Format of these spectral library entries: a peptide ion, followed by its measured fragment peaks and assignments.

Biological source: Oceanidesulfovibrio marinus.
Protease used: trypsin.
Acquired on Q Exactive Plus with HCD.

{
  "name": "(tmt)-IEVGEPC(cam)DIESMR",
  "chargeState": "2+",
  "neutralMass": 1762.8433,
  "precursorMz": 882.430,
  "peaks": [[104.0533, 4, "imm(M)"], [156.0766, 5], [158.0921, 10, "y1-NH3"], [173.1496, 5], [175.1189, 43, "y1"], [176.1597, 7], [188.1598, 4], [191.0848, 4], [220.6001, 8], [220.6140, 7], [220.7251, 6], [220.7387, 5], [230.1701, 70, "tag ion"], [247.1076, 4], [258.0905, 4, "internal-PC(cam)"], [264.1339, 7], [289.1327, 10, "y2-NH3"], [292.1293, 6], [301.6707, 5], [306.1595, 6, "y2"], [315.2590, 43, "a1"], [343.2537, 67, "b1"], [373.1171, 17, "internal-PC(cam)D"], [376.1642, 12, "y3-NH3"], [388.1862, 5], [393.1910, 44, "y3"], [405.2124, 5], [431.1348, 4], [444.3012, 10, "a2"], [472.2965, 77, "b2"], [505.2069, 5, "y4-NH3"], [522.2339, 6, "y4"], [543.3704, 11, "a3"], [571.3653, 42, "b3"], [615.2440, 5, "internal-PC(cam)DIE"], [628.3853, 18, "b4"], [635.2579, 3], [635.3179, 100, "y5"], [706.3912, 5], [729.4372, 14, "a5"], [750.3492, 4, "y6"], [756.4265, 6], [757.4291, 92, "b5"], [802.3160, 4], [836.9274, 11], [861.9220, 4], [873.4247, 21, "p-H2O++"], [990.4005, 4, "y8-NH3"], [1007.4285, 66, "y8"], [1014.5139, 4, "b7"], [1033.5195, 5], [1129.5394, 56, "b8"], [1136.4694, 4, "y9"], [1193.4934, 36, "y10"], [1242.6196, 7, "b9"], [1292.5638, 29, "y11"], [1371.6689, 16, "b10"], [1403.5994, 6, "y12-H2O"], [1421.6040, 41, "y12"], [1458.6925, 6, "b11"], [1534.6914, 10], [1589.7157, 7], [1605.7255, 25], [1606.7289, 28]]
}
ID confidence: 99%

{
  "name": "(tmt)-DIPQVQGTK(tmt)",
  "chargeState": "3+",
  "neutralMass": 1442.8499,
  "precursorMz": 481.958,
  "peaks": [[101.0713, 14, "imm(Q)"], [110.0715, 8], [115.0867, 9], [117.1025, 5], [120.0809, 8], [120.6952, 7], [120.7008, 9], [141.1021, 6], [175.1188, 12], [185.1648, 5], [187.0712, 7], [219.1492, 5], [226.1184, 19, "internal-PQ"], [228.1340, 11, "internal-QV"], [230.1700, 47, "tag ion"], [239.1647, 5, "y2++"], [244.0924, 18], [248.1804, 6], [255.0969, 13], [273.1073, 10], [273.2117, 15], [278.1701, 19], [280.1651, 5], [286.6833, 18], [301.2066, 50], [313.6939, 7], [314.1855, 10], [315.1661, 5], [322.6992, 22, "y4-H2O++"], [342.1986, 11], [345.1963, 24, "b1"], [372.2811, 8], [376.2749, 39, "y1"], [400.2748, 30], [411.2437, 5], [430.2847, 8, "a2"], [457.2929, 12], [458.2803, 100, "b2"], [477.2411, 11], [477.3233, 16, "y2"], [505.3168, 9], [508.2964, 30], [516.3336, 14, "y3-H2O"], [534.3440, 79, "y3"], [555.3337, 7, "b3"], [565.3174, 61], [572.3600, 12], [576.3076, 11], [618.4025, 12], [619.4060, 19], [627.3638, 5], [644.3931, 12, "y4-H2O"], [645.3760, 24, "y4-NH3"], [655.3972, 9, "a4"], [662.3230, 5], [662.3980, 32, "y4"], [664.3857, 26], [683.3919, 83, "b4"], [735.4215, 9], [754.4661, 6, "a5"], [761.4700, 7, "y5"], [782.4584, 13, "b5"], [806.4625, 23], [810.4688, 5]]
}
ID confidence: 99%

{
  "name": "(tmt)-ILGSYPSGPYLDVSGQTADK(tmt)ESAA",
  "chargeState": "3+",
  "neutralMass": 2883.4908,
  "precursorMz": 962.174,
  "peaks": [[136.0755, 4, "imm(Y)"], [155.0812, 4, "internal-GP"], [159.0762, 7, "internal-SA"], [161.0919, 4, "y2"], [187.1076, 5, "internal-VS"], [224.1028, 8], [230.1700, 13, "tag ion"], [233.1282, 18, "internal-YP-CO"], [248.1238, 3, "y3"], [261.1230, 8, "internal-YP"], [270.1082, 4], [273.1192, 5, "internal-SGQ"], [290.1493, 5], [302.1338, 3, "internal-DVS"], [318.1444, 6, "internal-GPY"], [343.2538, 9, "b1"], [374.1663, 4, "internal-SGQT"], [456.3376, 8, "b2"], [474.2342, 15], [489.2338, 22, "internal-PYLD"], [493.7789, 8], [502.2289, 8, "internal-PSGPY"], [513.3597, 4, "b3"], [546.2554, 13], [551.3103, 20], [600.3913, 20, "b4"], [615.3146, 13, "internal-PSGPYL"], [618.8444, 4], [623.8365, 6], [632.8417, 10], [645.3773, 4, "internal-TADK(tmt)"], [673.3710, 4, "internal-ADK(tmt)E"], [689.3819, 6], [712.3297, 4], [730.3400, 29], [734.4238, 16, "y5"], [735.4656, 10], [737.8925, 5], [745.4437, 15, "b5-H2O"], [762.4544, 4], [763.4547, 100, "b5"], [774.4202, 5], [829.4088, 5], [831.4421, 5, "y6-H2O"], [849.4507, 18, "y6"], [920.4873, 20, "y7"], [947.5396, 25, "b7"], [959.4986, 4], [986.5493, 5, "b8-H2O"], [1004.5611, 35, "b8"], [1021.5358, 20, "y8"], [1046.5297, 7], [1133.5658, 4], [1149.5939, 5, "y9"], [1188.6049, 3, "y10-H2O"], [1206.6166, 16, "y10"], [1264.6766, 12, "b10"], [1275.6350, 5, "y11-H2O"], [1293.6475, 22, "y11"], [1377.7610, 5, "b11"], [1392.7125, 3, "y12"], [1492.7896, 10, "b12"], [1507.7428, 5, "y13"], [1591.8541, 4, "b13"]]
}
ID confidence: 99%

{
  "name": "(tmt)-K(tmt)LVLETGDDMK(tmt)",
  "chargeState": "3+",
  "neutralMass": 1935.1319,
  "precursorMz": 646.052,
  "peaks": [[110.0715, 15], [136.0756, 32], [161.5077, 5], [161.5160, 5], [161.5914, 6], [175.1187, 6], [176.1595, 5], [220.1231, 8], [220.1403, 11], [230.1698, 40, "tag ion"], [246.1558, 5], [280.2198, 7], [293.1124, 12], [294.2171, 15, "b1++"], [301.6605, 5], [327.1180, 5], [335.1229, 19], [336.7608, 11], [350.7587, 38, "b2++"], [376.2746, 44, "y1"], [386.2956, 26], [394.6988, 14], [399.7932, 6], [400.2933, 95, "b3++"], [442.8378, 9], [456.8351, 56, "b4++"], [464.1657, 32], [473.3278, 100], [507.3153, 57, "y2"], [507.3591, 13], [521.3563, 81, "b5++"], [535.2029, 24], [549.8714, 6], [557.8822, 9], [571.8803, 38, "b6++"], [586.4127, 23], [600.3904, 12, "b7++"], [622.3432, 31, "y3"], [631.3740, 5], [639.7136, 5], [640.0475, 35, "p-H2O+++"], [651.3323, 11], [657.9041, 33, "b8++"], [700.5147, 5, "b2"], [715.4175, 53, "b9++"], [737.3682, 13, "y4"], [764.3574, 5], [781.4438, 6], [794.3904, 31, "y5"], [799.5809, 6, "b3"], [828.5524, 5], [853.9957, 5], [854.4941, 10], [865.5066, 5], [881.5020, 6], [882.0016, 8], [889.5106, 28], [890.0114, 53], [895.4393, 28, "y6"], [1024.4830, 17, "y7"], [1036.5530, 5], [1041.7091, 7, "b5"], [1137.5664, 21, "y8"], [1149.6316, 4]]
}
ID confidence: 99%

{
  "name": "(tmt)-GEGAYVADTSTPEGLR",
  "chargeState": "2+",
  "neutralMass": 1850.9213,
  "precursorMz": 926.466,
  "peaks": [[102.9379, 28], [102.9423, 19], [102.9936, 25], [102.9980, 18], [103.0492, 11], [103.0537, 8], [157.1077, 6, "y1-H2O"], [158.0921, 7, "y1-NH3"], [175.1185, 43, "y1"], [176.1591, 4], [227.1018, 4, "internal-PE"], [230.1694, 36, "tag ion"], [231.6087, 9], [231.6235, 7], [231.7338, 7], [231.7487, 7], [231.8595, 4], [284.1231, 7, "internal-PEG"], [287.1906, 14, "b1"], [301.6630, 4], [328.1965, 6, "y3-NH3"], [345.2232, 64, "y3"], [369.2119, 5], [388.2379, 10, "a2"], [397.2061, 5, "internal-PEGL"], [416.2329, 39, "b2"], [473.2541, 14, "b3"], [511.2855, 5], [516.2960, 11, "a4"], [544.2913, 31, "b4"], [554.2914, 22, "y5-NH3"], [571.3185, 21, "y5"], [672.3668, 4, "y6"], [679.3622, 7, "a5"], [707.3545, 32, "b5"], [759.3966, 5, "y7"], [778.4267, 4, "a6"], [806.4230, 31, "b6"], [860.4453, 100, "y8"], [877.4603, 14, "b7"], [895.4545, 6], [897.4915, 4], [904.4518, 32], [910.4409, 5], [917.4622, 35, "p-H2O++"], [975.4696, 10, "y9"], [992.4865, 84, "b8"], [1046.5095, 22, "y10"], [1093.5337, 5, "b9"], [1145.5809, 14, "y11"], [1180.5670, 8, "b10"], [1263.5997, 9, "b11-H2O"], [1281.6121, 16, "b11"], [1308.6423, 11, "y12"], [1379.6755, 4, "y13"], [1436.6971, 14, "y14"], [1507.7059, 8, "b13"], [1508.7211, 10, "b13 iso1"], [1565.7405, 4, "y15"], [1622.7531, 5], [1623.7610, 6], [1677.7987, 6, "b15"], [1693.8055, 14], [1694.8010, 28]]
}
ID confidence: 99%

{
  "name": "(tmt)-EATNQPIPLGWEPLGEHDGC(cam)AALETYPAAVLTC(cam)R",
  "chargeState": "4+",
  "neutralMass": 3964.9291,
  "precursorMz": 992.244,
  "peaks": [[101.0712, 3, "imm(Q)"], [136.0756, 26, "imm(Y)"], [141.1021, 3, "internal-PA-CO"], [159.0916, 7, "imm(W)"], [169.0970, 7, "internal-PA"], [175.1188, 5, "y1"], [183.1490, 57, "internal-PI-CO"], [211.1439, 14, "internal-PI"], [226.0821, 5], [230.1701, 4, "tag ion"], [240.1339, 7, "internal-PAA"], [243.1080, 3, "internal-NQ"], [244.1074, 3, "internal-GW"], [268.1651, 12, "internal-PLG"], [314.1678, 11], [323.1734, 7], [326.1705, 4], [331.6865, 21], [335.1489, 4, "y2"], [339.2020, 5, "internal-QPI"], [359.2123, 3, "b1"], [369.6839, 4], [376.2751, 5], [378.1970, 3], [378.6890, 5], [387.2025, 43, "y7-NH3++"], [413.2185, 3], [426.2494, 6], [430.2494, 9, "b2"], [435.7290, 25, "y8-NH3++"], [436.1960, 8, "y3"], [444.2415, 18, "y8++"], [454.2449, 4, "internal-PLGW"], [478.2723, 3], [492.2714, 6], [531.2977, 11, "b3"], [549.2807, 12, "y4"], [555.2917, 3], [583.2869, 16, "internal-PLGWE"], [645.3398, 14, "b4"], [648.3478, 8, "y5"], [719.3873, 10, "y6"], [745.4029, 6, "a5"], [772.3956, 3], [773.3983, 94, "b5"], [790.4193, 7, "y7"], [795.8521, 6], [870.4517, 7, "b6"], [887.4761, 100, "y8"], [916.9166, 4], [955.5430, 7, "a7"], [958.4379, 3], [961.0403, 23], [983.5357, 57, "b7"], [1008.4214, 3], [1050.5397, 12, "y9"], [1151.5889, 10, "y10"], [1201.0664, 7, "y22++"], [1201.5685, 12, "y22++ iso1"], [1280.6295, 7, "y11"], [1287.1180, 5, "b22++"], [1387.1417, 3, "y25++"], [1449.6951, 4, "b25-H2O++"], [1492.2096, 17, "y27++"]]
}
ID confidence: 99%